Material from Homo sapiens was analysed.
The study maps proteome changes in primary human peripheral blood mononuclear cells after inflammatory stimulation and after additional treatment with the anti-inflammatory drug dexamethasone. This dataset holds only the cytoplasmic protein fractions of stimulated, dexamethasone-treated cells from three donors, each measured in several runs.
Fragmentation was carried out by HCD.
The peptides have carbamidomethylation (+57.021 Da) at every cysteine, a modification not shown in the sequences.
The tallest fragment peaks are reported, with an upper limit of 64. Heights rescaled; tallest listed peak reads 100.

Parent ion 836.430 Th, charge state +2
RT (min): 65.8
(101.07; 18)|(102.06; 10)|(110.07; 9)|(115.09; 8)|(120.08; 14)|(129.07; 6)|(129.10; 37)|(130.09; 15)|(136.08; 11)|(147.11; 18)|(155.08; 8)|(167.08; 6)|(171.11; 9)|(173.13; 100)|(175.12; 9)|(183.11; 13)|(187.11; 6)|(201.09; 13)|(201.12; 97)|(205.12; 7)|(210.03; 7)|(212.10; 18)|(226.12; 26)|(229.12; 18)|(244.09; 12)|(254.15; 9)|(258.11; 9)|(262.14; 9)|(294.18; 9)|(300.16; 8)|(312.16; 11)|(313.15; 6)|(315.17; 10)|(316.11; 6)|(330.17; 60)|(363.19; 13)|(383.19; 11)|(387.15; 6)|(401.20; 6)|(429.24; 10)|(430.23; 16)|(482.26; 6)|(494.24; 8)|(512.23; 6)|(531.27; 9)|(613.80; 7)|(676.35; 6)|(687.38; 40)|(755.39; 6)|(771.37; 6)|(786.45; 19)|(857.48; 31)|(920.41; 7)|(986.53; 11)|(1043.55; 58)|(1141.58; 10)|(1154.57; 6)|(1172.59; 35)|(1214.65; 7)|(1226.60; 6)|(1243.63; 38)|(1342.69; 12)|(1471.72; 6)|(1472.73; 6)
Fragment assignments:
* 101.07 = immonium Q
* 102.06 = immonium E
* 171.11 = int. VA
* 173.13 = a2
* 183.11 = b2-H2O
* 187.11 = y2-H2O
* 201.09 = int. AE
* 201.12 = b2
* 205.12 = y2
* 226.12 = int. PQ
* 229.12 = int. VE
* 258.11 = int. AEG
* 300.16 = int. EVA
* 312.16 = b3-H2O
* 313.15 = int. PQS
* 315.17 = y3-H2O
* 316.11 = int. EGE
* 330.17 = b3
* 387.15 = int. AEGE
* 429.24 = b4
* 430.23 = y4
* 482.26 = b5-H2O
* 531.27 = y5
* 613.80 = y12-NH3²⁺
* 687.38 = y6
* 786.45 = y7
* 857.48 = y8
* 986.53 = y9
* 1043.55 = y10
* 1141.58 = b11
* 1154.57 = y11-H2O
* 1172.59 = y11
* 1226.60 = y12-NH3
* 1243.63 = y12
* 1342.69 = y13
Hits:
1. TVEVAEGEAVRTPQSV | very strong
Monoisotopic mass: 1670.8475 Da | Share of listed intensity explained: 72% | Bonds covered: 12 of 15 | Species: Homo sapiens | Measured neutral mass: 1670.845 Da